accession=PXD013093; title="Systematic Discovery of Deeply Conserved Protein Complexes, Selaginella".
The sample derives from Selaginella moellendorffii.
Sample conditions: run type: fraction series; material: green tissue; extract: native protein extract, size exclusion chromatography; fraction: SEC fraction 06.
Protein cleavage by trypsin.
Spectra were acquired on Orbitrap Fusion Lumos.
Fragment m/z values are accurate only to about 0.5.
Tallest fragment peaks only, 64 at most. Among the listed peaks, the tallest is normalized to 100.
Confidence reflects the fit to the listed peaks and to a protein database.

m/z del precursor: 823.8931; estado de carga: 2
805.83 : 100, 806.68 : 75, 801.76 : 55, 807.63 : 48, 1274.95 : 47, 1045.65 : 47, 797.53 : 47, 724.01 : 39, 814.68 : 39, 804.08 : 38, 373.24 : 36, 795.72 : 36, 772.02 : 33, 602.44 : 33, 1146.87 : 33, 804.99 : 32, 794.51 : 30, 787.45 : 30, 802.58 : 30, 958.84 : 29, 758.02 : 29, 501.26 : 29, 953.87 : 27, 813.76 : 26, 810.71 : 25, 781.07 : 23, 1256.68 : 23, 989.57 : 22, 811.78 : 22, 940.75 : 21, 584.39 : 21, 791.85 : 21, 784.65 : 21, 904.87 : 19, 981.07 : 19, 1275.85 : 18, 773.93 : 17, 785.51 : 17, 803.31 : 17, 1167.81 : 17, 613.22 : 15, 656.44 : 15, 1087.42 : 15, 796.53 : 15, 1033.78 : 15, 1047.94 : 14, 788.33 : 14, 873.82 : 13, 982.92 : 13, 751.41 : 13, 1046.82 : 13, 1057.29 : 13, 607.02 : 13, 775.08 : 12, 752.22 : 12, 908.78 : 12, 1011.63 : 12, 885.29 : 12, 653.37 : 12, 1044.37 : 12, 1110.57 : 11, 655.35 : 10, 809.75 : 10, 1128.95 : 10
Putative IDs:
  ELEETSDQLTGAPEK | secure, 99%
Elemental formula: C68H111N17O30 | Error: +2.0 ppm | Bond coverage: 4 of 14 | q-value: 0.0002 | Species: Selaginella moellendorffii
Assigned peaks:
805.83 : 100 "?", 806.68 : 75 "?", 801.76 : 55 "?", 807.63 : 48 "?", 1274.95 : 47 "b12", 1045.65 : 47 "y10", 797.53 : 47 "?", 724.01 : 39 "?", 814.68 : 39 "parent-H2O 2+", 804.08 : 38 "?", 373.24 : 36 "y3", 795.72 : 36 "?", 772.02 : 33 "?", 602.44 : 33 "y6 or b5", 1146.87 : 33 "y11", 804.99 : 32 "?", 794.51 : 30 "?", 787.45 : 30 "?", 802.58 : 30 "?", 958.84 : 29 "y9", 758.02 : 29 "?", 501.26 : 29 "b4 or y5", 953.87 : 27 "?", 813.76 : 26 "?", 810.71 : 25 "?", 781.07 : 23 "?", 1256.68 : 23 "b12-H2O", 989.57 : 22 "?", 811.78 : 22 "?", 940.75 : 21 "?", 584.39 : 21 "b5-H2O or y6-H2O", 791.85 : 21 "?", 784.65 : 21 "?", 904.87 : 19 "?", 981.07 : 19 "?", 1275.85 : 18 "?", 773.93 : 17 "?", 785.51 : 17 "?", 803.31 : 17 "?", 1167.81 : 17 "?", 613.22 : 15 "?", 656.44 : 15 "?", 1087.42 : 15 "?", 796.53 : 15 "?", 1033.78 : 15 "?", 1047.94 : 14 "?", 788.33 : 14 "?", 873.82 : 13 "?", 982.92 : 13 "?", 751.41 : 13 "?", 1046.82 : 13 "y10 iso1", 1057.29 : 13 "?", 607.02 : 13 "?", 775.08 : 12 "?", 752.22 : 12 "?", 908.78 : 12 "?", 1011.63 : 12 "?", 885.29 : 12 "?", 653.37 : 12 "?", 1044.37 : 12 "?", 1110.57 : 11 "?", 655.35 : 10 "?", 809.75 : 10 "?", 1128.95 : 10 "?"